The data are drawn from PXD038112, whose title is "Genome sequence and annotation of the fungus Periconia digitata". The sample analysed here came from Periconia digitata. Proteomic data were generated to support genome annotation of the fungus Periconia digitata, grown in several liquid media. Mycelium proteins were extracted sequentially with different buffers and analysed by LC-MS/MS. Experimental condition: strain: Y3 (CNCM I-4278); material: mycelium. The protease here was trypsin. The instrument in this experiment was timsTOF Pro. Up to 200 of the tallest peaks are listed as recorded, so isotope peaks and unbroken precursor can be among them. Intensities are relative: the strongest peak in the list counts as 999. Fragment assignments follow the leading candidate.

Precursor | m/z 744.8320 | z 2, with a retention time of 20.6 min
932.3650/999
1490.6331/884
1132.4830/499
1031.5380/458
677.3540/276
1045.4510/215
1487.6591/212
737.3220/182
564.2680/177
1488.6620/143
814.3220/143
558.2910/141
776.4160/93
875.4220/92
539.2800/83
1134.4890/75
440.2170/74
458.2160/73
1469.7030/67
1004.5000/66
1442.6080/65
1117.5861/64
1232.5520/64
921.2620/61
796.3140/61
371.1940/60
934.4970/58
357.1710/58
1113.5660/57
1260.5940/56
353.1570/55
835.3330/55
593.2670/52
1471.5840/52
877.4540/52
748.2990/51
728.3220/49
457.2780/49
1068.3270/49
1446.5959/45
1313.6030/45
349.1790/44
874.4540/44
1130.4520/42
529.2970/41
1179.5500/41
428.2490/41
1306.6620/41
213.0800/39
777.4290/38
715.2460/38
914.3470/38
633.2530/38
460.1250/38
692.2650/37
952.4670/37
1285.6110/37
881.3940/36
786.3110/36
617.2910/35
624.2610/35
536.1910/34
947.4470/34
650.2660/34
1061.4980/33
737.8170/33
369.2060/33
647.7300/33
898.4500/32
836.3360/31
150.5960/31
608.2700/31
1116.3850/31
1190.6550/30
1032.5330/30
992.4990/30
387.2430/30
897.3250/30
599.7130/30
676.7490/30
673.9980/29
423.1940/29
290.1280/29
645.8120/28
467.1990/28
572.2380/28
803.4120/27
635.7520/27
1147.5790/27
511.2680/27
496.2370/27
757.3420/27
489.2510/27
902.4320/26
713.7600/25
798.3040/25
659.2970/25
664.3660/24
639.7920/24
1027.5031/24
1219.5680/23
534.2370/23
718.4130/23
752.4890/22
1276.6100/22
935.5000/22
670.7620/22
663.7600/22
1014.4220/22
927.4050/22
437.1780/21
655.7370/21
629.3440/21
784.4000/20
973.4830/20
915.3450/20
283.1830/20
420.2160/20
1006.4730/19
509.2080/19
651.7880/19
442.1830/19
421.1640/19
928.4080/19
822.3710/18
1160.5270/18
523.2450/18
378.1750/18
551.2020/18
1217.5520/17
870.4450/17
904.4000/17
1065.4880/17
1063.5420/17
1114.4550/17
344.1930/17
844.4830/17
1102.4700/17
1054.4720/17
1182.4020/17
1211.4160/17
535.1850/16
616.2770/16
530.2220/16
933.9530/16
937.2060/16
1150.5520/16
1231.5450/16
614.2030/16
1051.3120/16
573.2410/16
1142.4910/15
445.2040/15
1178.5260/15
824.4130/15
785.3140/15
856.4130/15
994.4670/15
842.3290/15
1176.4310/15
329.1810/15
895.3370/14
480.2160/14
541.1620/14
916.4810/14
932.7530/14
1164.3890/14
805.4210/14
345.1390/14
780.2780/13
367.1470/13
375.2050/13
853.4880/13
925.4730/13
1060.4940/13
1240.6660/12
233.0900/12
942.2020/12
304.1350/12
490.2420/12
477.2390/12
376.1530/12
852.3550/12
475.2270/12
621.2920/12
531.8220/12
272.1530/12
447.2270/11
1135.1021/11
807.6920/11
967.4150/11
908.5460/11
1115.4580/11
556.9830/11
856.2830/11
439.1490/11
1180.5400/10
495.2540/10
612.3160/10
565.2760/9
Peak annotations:
* 329.1810 = a4+
* 357.1710 = b4+
* 437.1780 = internal PSDH
* 539.2800 = b6-H2O+
* 616.2770 = y11++
* 633.2530 = y5+
* 651.7880 = y12++
* 748.2990 = y6+
* 835.3330 = y7+
* 836.3360 = y7+ isotope
* 856.4130 = b9+
* 914.3470 = y8-H2O+
* 915.3450 = y8-H2O+ isotope
* 932.3650 = y8+
* 1045.4510 = y9+
* 1114.4550 = y10-H2O+
* 1115.4580 = y10-H2O+ isotope
* 1132.4830 = y10+
* 1160.5270 = b12-H2O+
* 1178.5260 = b12+
* 1231.5450 = y11+
What it could be:
1. GEAVSLPSDHANYE - 0.90
Theoretical neutral mass: 1487.6529 Da
Backbone bonds with an ion: 9 of 13
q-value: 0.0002
From protein: Glutathione S-transferase (PDIGIT_LOCUS4773, A0A9W4U8W8)
Position in protein: 260-273
Protein's organism: Periconia digitata
Observed mass: 1487.649 Da
Order not fixed by the main ion series: G1-E2, H10-N12, Y13-E14